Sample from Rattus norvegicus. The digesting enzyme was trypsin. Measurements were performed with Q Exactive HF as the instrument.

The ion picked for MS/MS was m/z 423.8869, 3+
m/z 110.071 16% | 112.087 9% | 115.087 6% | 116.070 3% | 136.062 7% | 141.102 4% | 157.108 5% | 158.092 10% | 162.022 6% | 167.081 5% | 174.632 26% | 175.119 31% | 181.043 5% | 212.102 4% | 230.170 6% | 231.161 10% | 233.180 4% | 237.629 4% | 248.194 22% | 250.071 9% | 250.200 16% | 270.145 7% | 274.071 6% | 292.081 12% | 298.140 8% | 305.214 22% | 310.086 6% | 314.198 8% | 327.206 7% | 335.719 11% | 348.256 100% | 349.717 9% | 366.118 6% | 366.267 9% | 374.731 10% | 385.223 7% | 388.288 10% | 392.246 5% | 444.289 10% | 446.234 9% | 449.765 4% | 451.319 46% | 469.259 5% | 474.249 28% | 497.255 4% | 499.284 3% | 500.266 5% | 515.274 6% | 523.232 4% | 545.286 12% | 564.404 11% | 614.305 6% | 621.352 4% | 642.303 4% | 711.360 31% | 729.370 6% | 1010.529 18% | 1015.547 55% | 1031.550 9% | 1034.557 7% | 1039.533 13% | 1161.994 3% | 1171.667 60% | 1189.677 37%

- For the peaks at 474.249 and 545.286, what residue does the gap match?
  A residue mass of 71.037, that of alanine (A), matches the observed gap of 71.037.

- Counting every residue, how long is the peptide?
  Peptide length = 8 residues.

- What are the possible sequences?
  * [+304.2071]-RPS[+79.9663]APMAR	0.99

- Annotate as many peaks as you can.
  y1: 175.119
y4: 474.249
y4++: 237.629
y5: 545.286
b1++: 231.161
y1-H2O: 157.108
y1-NH3: 158.092
y6-H3PO4: 614.305
y7-H3PO4: 711.360
b3-H3PO4++: 314.198
b4-H3PO4++: 349.717
b7-H3PO4++: 499.284
R-NH3 immonium: 112.087
whole tag: 305.214

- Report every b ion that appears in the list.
  b1.

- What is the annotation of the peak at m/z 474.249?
  Ion y4 is the peak at m/z 474.249: the last 4 residues (PMAR), charge 1+.

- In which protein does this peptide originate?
  Tubulin polyglutamylase complex subunit 1 (Tpgs1, D4A463), residues 277 to 284.

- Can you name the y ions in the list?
  y1, y4 and y5.